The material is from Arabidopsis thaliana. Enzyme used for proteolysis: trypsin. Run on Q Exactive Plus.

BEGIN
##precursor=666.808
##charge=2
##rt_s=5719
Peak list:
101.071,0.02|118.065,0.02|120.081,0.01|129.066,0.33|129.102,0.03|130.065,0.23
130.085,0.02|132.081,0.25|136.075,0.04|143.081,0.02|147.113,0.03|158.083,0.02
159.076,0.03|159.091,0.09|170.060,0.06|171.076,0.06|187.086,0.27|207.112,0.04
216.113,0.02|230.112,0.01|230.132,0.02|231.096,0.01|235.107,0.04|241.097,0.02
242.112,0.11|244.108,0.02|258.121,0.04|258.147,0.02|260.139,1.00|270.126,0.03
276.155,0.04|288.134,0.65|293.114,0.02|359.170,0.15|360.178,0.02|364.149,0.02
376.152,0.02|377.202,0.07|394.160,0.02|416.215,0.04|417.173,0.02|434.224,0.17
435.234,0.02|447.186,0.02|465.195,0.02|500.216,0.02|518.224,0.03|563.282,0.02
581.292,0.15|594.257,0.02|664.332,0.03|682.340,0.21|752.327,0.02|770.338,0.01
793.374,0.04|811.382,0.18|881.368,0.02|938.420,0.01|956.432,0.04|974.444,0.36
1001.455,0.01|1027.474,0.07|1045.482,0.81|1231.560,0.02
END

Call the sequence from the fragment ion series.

The precursor at m/z 666.808 with charge 2+ has a neutral mass of 1331.601 Da.

Beginning at water plus a proton (19.018), read the y ions from the C-terminus:
y1 147.113: +128.095 = K
y2 276.155: +129.042 = E
y3 377.202: +101.047 = T
y4 434.224: +57.022 = G
y5 581.292: +147.068 = F
y6 682.340: +101.048 = T
y7 811.382: +129.042 = E
y8 974.444: +163.062 = Y
y9 1045.482: +71.038 = A
y10 1231.560: +186.078 = W
From: last y ion; to: whole peptide (MH+); difference: 101.05 = T

b series (read from the N-terminus; start 1.007, a proton):
b2 288.134: +287.127 = a gap that may be M + R, or T + W (this step gives no order)
b3 359.170: +71.036 = A
b(n) 752.327: +393.157 = a gap that this step does not resolve

The matched peptide reads TWAYETFGTEK and has a calculated mass of 1331.603 Da.

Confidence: very high
Annotation: 120.081 -> F immonium, 129.102 -> y1-H2O, 130.085 -> y1-NH3, 136.075 -> Y immonium, 147.113 -> y1, 159.076 -> internal GT, 159.091 -> W immonium, 207.112 -> internal AY-CO, 231.096 -> internal ET, 235.107 -> internal AY, 258.121 -> internal WA, 258.147 -> y2-H2O, 260.139 -> a2, 270.126 -> b2-H2O, 276.155 -> y2, 288.134 -> b2, 293.114 -> internal YE, 359.170 -> b3, 360.178 -> y3-NH3, 364.149 -> internal AYE, 376.152 -> internal YET-H2O, 377.202 -> y3, 394.160 -> internal YET, 416.215 -> y4-H2O, 434.224 -> y4, 465.195 -> internal AYET, 563.282 -> y5-H2O, 581.292 -> y5, 664.332 -> y6-H2O, 682.340 -> y6, 752.327 -> b6, 793.374 -> y7-H2O, 811.382 -> y7, 974.444 -> y8, 1027.474 -> y9-H2O, 1045.482 -> y9, 1231.560 -> y10